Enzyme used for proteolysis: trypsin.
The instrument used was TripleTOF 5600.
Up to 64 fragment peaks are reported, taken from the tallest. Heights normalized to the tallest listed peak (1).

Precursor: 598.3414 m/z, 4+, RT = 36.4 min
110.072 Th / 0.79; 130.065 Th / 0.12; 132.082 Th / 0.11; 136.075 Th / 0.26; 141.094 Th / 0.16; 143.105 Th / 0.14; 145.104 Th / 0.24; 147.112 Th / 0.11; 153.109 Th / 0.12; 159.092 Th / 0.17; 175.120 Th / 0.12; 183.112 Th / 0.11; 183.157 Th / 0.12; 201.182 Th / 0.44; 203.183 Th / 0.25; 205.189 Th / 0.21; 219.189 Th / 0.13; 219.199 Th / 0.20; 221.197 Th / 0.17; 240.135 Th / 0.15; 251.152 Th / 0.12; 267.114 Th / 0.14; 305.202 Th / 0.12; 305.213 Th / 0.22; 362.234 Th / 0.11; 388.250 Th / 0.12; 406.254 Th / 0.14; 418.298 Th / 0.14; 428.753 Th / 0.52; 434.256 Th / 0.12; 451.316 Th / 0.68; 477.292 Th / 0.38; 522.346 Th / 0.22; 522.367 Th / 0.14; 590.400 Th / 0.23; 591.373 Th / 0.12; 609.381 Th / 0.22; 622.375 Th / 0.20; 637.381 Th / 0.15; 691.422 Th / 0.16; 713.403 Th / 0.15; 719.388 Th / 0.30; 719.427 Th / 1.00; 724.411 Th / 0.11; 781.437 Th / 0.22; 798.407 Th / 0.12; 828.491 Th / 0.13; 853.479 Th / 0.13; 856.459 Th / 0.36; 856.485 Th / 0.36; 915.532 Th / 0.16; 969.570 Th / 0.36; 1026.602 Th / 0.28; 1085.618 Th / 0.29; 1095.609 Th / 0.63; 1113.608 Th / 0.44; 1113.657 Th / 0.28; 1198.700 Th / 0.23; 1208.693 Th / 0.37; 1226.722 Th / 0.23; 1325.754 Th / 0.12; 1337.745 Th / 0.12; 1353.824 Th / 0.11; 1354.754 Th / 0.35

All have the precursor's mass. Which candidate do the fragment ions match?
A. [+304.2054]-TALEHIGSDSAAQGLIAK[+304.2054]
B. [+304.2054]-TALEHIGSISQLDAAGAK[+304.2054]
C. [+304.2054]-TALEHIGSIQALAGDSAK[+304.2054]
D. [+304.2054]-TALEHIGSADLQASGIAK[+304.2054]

C. Matching b and y ions: 10 for A, 11 for B, 17 for C and 10 for D.

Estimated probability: 99%
Assignments: H immonium (110.072), int HI (251.152), y3^2 (305.202), intact tag (305.213), b1 (406.254), b5^2 (428.753), y1 (451.316), b2 (477.292), y2 (522.346), y3-H2O (591.373), y3 (609.381), b11^2 (713.403), b4 (719.427), y4 (724.411), y5 (781.437), a5 (828.491), b5 (856.485), b6 (969.570), b7 (1026.602), a8 (1085.618), b8-H2O (1095.609), b8 (1113.608), b9-H2O (1208.693), b9 (1226.722), b10-NH3 (1337.745), b10 (1354.754)